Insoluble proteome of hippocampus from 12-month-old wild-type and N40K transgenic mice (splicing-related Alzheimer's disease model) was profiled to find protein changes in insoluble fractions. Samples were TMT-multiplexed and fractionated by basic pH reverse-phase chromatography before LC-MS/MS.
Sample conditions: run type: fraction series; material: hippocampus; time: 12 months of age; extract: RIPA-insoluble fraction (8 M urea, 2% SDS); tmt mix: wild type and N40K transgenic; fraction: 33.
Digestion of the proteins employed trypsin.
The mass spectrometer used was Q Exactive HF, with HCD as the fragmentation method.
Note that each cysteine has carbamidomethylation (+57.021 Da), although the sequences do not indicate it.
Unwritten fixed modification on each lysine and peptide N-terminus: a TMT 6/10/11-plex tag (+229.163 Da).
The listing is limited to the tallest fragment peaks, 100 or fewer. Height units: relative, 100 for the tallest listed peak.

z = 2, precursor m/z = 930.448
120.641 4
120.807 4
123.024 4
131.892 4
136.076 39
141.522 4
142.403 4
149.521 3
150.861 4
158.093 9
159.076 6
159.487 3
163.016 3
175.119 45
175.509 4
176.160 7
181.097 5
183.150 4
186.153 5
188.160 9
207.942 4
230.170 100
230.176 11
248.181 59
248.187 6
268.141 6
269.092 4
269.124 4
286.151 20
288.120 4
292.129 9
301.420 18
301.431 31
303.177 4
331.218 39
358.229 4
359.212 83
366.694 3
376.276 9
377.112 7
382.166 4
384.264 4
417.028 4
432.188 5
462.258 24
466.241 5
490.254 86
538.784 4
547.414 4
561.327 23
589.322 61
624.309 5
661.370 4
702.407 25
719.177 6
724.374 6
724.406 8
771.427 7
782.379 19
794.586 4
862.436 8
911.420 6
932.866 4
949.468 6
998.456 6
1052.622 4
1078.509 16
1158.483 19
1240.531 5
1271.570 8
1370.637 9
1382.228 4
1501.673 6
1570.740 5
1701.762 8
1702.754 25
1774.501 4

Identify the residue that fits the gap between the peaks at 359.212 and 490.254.
That is a gap of 131.042, so it matches methionine (M) (residue mass 131.040).

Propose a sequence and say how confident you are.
{"EMVICSEASGTYQR": "99%"}

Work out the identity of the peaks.
- 136.076: imm. Y
- 158.093: y1-NH3
- 159.076: internal AS
- 175.119: y1
- 230.170: whole tag
- 286.151: y2-NH3
- 288.120: internal SEA
- 292.129: internal YQ
- 303.177: y2
- 331.218: a1
- 359.212: b1
- 377.112: internal CSE
- 462.258: a2
- 466.241: y3
- 490.254: b2
- 561.327: a3
- 589.322: b3
- 624.309: y5
- 702.407: b4
- 782.379: y7
- 862.436: b5
- 911.420: y8
- 949.468: b6
- 998.456: y9
- 1078.509: b7
- 1158.483: y10
- 1271.570: y11
- 1370.637: y12
- 1501.673: y13

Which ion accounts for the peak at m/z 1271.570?
Identity of m/z 1271.570: y11 - the last 11 residues (ICSEASGTYQR), charge 1+.

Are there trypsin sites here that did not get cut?
No site was missed.

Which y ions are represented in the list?
y1, y2, y3, y5, y7, y8, y9, y10, y11, y12 and y13.

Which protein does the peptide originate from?
Transcriptional repressor NF-X1 (Nfx1, B1AY10), residues 891 to 904.